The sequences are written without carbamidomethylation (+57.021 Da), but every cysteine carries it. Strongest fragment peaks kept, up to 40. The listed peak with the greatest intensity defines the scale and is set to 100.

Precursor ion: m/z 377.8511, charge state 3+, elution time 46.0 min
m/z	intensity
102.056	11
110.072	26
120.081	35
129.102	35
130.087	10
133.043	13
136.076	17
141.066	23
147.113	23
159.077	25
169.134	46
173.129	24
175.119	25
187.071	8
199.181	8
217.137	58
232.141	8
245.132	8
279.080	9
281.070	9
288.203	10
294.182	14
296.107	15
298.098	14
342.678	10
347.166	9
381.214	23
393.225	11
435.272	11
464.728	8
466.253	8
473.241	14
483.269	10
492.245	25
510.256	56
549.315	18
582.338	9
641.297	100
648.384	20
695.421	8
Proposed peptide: GECHVNFIR [confident, 99%]
Precursor mass error: +2.1 ppm
Explained intensity: 29%
Bonds covered: 7 of 8
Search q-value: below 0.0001
Protein match: Beta-mannosidase (Manba, Q8K2I4)
Position in protein: 174-182
Precursor neutral mass: 1130.531 Da
Order not shown by the fragments: G1-E2
Labelled peaks: imm(E) at 102.056, imm(H) at 110.072, imm(F) at 120.081, imm(C(cam)) at 133.043, a2 at 159.077, y1 at 175.119, b2 at 187.071, y2 at 288.203, y6 2+ at 393.225, y3 at 435.272, y7-NH3 2+ at 464.728, y7 2+ at 473.241, y4 at 549.315, y5 at 648.384

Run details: Organism(s): Mus musculus. Sample details: genotype: wild type; health: healthy. Proteins were proteolysed with trypsin. Acquired on Q Exactive HF-X with HCD.